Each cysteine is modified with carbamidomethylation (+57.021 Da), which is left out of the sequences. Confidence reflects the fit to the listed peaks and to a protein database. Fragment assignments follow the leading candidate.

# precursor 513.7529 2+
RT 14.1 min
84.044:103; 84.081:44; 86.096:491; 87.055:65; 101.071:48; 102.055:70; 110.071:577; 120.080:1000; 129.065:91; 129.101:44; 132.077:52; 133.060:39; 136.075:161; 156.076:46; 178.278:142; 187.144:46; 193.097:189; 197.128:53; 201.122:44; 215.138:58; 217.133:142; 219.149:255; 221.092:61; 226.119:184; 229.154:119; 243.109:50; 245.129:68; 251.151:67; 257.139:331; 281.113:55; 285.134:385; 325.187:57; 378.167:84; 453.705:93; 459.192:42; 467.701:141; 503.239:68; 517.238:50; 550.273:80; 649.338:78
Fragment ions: 281.113 (y2 +FD) | 378.167 (y3 +P) | 251.151 (b2 +IH) | 550.273 (b5 +GQN) | 649.338 (b6 +V) | 197.128 (int VP) | 217.133 (int PF-CO) | 243.109 (int QN) | 245.129 (int PF) | 84.044 (imm(Q-NH3)) | 86.096 (imm(L/I)) | 87.055 (imm(N)) | 101.071 (imm(Q)) | 110.071 (imm(H)) | 120.080 (imm(F))
Rank 1: IHGQNVPFD
Probability correct: 40%

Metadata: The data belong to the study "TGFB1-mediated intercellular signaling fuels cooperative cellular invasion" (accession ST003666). The origin of the sample is Homo sapiens. The sample: material: conditioned medium; strain: follower subpopulation. The enzyme used for digestion was trypsin. MS2 spectra: HCD, acquired on Thermo Orbitrap Fusion Lumos Tribrid.